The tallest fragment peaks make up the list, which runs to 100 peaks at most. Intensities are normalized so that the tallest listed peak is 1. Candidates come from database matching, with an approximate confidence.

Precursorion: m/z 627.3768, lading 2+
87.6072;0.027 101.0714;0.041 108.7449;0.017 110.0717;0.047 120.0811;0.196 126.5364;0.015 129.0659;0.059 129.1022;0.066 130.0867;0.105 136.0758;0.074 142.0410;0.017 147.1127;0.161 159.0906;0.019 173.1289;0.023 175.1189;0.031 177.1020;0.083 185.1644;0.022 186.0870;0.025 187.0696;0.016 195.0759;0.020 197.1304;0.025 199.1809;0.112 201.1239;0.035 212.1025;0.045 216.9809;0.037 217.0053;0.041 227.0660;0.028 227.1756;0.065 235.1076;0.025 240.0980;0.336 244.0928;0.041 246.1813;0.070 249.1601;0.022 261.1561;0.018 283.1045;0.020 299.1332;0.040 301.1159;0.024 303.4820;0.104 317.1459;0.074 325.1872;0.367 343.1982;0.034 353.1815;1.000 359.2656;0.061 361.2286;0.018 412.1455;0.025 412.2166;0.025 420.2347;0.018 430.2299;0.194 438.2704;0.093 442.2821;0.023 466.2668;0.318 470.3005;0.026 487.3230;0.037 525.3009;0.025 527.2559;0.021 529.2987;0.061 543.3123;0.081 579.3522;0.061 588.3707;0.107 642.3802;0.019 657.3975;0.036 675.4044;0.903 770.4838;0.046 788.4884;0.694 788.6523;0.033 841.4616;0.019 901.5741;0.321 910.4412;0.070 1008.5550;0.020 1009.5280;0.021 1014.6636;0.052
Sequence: [Gln->pyro-Glu]-QQILLSTQLVK [confident]
Modified residues: cyclisation to pyroglutamate on the N-terminus; Chemical formula: C57H100N14O17; Theoretical neutral mass: 1252.7391 Da; Intensity explained: 79%; Bond coverage: 9 of 10; Order not shown by the fragments: Q1-Q2
What each peak is: 147.1127 -> y1; 246.1813 -> y2; 359.2656 -> y3; 487.3230 -> y4; 588.3707 -> y5; 675.4044 -> y6; 788.4884 -> y7; 901.5741 -> y8; 1014.6636 -> y9; 240.0980 -> b2; 353.1815 -> b3; 466.2668 -> b4; 579.3522 -> b5; 129.1022 -> y1-H2O; 130.0867 -> y1-NH3; 470.3005 -> y4-NH3; 657.3975 -> y6-H2O; 770.4838 -> y7-H2O; 442.2821 -> y8-H2O++; 212.1025 -> a2; 325.1872 -> a3; 438.2704 -> a4; 173.1289 -> internal LS-CO; 199.1809 -> internal IL-CO; 201.1239 -> internal LS; 227.1756 -> internal IL; 299.1332 -> internal STQ-H2O; 317.1459 -> internal STQ; 343.1982 -> internal TQL; 430.2299 -> internal LSTQ; 101.0714 -> imm. Q

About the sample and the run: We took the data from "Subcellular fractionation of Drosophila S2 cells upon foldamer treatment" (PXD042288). Organism: Drosophila melanogaster. The study examines how synthetic foldamers that mimic double-stranded DNA affect the chromatin-bound proteome, with a focus on interference with the origin recognition complex. Drosophila cells were grown with 10 µM foldamer or without foldamer for 48 h, then separated into subcellular fractions for proteomic comparison. Conditions of this sample: material: cultured cells; medium: Schneider's Drosophila medium; time: 48 h. Cleaved with trypsin. The peptide ions were fragmented by HCD; the mass spectrometer was Q Exactive HF.